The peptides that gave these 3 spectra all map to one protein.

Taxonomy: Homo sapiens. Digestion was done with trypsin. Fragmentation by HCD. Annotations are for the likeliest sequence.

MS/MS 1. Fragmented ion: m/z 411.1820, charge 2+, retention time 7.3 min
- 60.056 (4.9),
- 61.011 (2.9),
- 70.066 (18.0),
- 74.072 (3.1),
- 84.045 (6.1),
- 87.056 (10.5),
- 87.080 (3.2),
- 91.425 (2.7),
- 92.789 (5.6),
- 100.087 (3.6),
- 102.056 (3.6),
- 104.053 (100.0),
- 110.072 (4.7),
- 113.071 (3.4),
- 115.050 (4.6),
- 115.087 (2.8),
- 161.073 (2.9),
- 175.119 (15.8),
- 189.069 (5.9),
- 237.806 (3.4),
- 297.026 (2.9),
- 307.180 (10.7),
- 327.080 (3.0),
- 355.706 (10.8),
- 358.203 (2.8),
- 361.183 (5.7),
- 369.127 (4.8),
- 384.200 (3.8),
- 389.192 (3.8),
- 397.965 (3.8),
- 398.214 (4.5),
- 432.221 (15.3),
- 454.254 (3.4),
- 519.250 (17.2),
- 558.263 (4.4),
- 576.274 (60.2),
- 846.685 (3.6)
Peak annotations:
ion	m/z
y1	175.12
y3	361.18
y4	432.22
y5	519.25
y6	576.27
b2	115.05
y6-H2O	558.26
a2	87.06
internal GM-CO	161.07
internal GM	189.07
imm. E-H2O	84.05
imm. E	102.06
imm. M	104.05
Proposed sequence: GGMGSAGER (99%)

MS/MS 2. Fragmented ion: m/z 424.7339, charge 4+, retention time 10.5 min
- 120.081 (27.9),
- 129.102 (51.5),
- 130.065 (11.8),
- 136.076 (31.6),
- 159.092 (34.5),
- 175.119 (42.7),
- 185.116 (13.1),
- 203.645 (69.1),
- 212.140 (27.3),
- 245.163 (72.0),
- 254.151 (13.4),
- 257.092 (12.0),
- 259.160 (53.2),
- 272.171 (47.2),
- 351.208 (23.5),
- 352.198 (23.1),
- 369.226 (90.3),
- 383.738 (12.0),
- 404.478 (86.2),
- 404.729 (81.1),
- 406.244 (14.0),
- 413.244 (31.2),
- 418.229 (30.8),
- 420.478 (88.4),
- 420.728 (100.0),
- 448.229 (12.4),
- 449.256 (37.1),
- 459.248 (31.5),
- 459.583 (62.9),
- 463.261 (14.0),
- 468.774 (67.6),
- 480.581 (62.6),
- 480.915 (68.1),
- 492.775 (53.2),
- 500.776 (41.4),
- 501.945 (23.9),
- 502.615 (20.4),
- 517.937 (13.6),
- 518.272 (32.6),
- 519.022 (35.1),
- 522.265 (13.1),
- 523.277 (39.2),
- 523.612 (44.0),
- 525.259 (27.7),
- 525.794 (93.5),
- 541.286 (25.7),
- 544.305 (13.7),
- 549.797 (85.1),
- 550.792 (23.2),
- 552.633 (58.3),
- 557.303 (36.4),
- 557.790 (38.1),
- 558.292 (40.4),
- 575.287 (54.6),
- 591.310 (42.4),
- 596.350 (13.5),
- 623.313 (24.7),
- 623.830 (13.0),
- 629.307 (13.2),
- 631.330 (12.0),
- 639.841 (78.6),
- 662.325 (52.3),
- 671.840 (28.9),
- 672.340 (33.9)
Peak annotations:
ion	m/z
y1	175.12
y2	272.17
y3	369.23
y3(2+)	185.12
y6	596.35
y7(2+)	383.74
y8(2+)	449.26
y9(2+)	492.78
y10(2+)	549.80
y11(2+)	623.31
y12(2+)	671.84
y12(3+)	448.23
y13(3+)	480.58
y14(3+)	523.28
b2(2+)	129.10
b9(2+)	550.79
y3-NH3	352.20
y10-NH3(2+)	541.29
y11-CH4SO(2+)	591.31
y12-CH4SO(2+)	639.84
precursor-NH3(4+)	420.48
precursor-NH3(4+) 13C	420.73
y13(3+) 13C	480.92
y14(3+) 13C	523.61
y12(2+) 13C	672.34
Proposed sequence: KKPPM[Oxidation]NSMR[Methyl]GGLPPR (85%); KKPPMNSM[Oxidation]R[Methyl]GGLPPR (10%)
Too few site-determining ions to place the modification firmly.

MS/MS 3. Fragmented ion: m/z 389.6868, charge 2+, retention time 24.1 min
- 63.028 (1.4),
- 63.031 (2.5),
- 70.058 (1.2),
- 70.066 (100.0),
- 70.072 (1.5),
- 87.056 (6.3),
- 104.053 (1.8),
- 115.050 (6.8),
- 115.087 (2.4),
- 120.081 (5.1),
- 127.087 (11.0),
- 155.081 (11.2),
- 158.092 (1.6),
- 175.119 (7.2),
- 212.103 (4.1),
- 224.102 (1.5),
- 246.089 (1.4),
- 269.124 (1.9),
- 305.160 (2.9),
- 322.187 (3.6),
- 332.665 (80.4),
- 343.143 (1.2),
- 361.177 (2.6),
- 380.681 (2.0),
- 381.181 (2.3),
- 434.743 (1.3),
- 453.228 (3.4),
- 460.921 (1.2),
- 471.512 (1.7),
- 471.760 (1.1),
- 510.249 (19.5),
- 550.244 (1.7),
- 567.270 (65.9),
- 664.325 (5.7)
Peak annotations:
ion	m/z
y1	175.12
y2	322.19
y3	453.23
y4	510.25
y5	567.27
y6	664.33
y6(2+)	332.67
y7(2+)	361.18
b2	115.05
b3	212.10
b4	269.12
y1-NH3	158.09
y2-NH3	305.16
y5-NH3	550.24
a2	87.06
precursor-H2O(2+)	380.68
internal GP-CO	127.09
internal GP	155.08
internal GGM	246.09
internal PGGM	343.14
imm. P	70.07
imm. M	104.05
imm. F	120.08
Proposed sequence: GGPGGMFR (99%)

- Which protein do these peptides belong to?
  RNA-binding protein EWS (EWSR1, Q01844).

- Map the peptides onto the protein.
  GGMGSAGER (322-330), KKPPMNSMRGGLPPR (447-461), GGPGGMFR (582-589).

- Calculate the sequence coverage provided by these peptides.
  32 of 656 amino acid residues (5%).